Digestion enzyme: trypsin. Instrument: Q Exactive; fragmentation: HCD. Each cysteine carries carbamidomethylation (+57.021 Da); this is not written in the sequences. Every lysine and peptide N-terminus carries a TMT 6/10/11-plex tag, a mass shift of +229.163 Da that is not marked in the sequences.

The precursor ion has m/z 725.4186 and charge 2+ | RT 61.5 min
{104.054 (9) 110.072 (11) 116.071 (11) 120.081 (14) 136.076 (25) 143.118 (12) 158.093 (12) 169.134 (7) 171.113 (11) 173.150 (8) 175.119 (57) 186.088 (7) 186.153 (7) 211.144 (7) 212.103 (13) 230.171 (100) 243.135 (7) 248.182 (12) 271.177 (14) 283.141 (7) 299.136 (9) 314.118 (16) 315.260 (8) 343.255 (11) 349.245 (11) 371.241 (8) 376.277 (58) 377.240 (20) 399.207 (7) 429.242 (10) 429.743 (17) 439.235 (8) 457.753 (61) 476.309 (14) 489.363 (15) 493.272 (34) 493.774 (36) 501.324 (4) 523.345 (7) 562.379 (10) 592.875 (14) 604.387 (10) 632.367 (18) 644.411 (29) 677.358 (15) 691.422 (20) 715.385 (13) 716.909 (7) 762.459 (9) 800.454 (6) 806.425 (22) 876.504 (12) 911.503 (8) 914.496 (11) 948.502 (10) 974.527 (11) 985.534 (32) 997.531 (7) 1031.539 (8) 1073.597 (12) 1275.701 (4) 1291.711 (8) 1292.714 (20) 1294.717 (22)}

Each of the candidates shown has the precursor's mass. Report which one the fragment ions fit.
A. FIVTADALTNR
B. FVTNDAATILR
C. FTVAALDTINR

Best fit: B

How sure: confident
Ion assignments: 175.119: y_1; 644.411: y_6; 974.527: y_9; 1073.597: y_10; 377.240: b_1; 476.309: b_2; 806.425: b_5; 948.502: b_7; 158.093: y_1-NH3; 271.177: y_2-NH3; 1031.539: b_8-H2O; 349.245: a_1; 716.909: precursor-NH3^2; 120.081: immonium F; 230.171: whole tag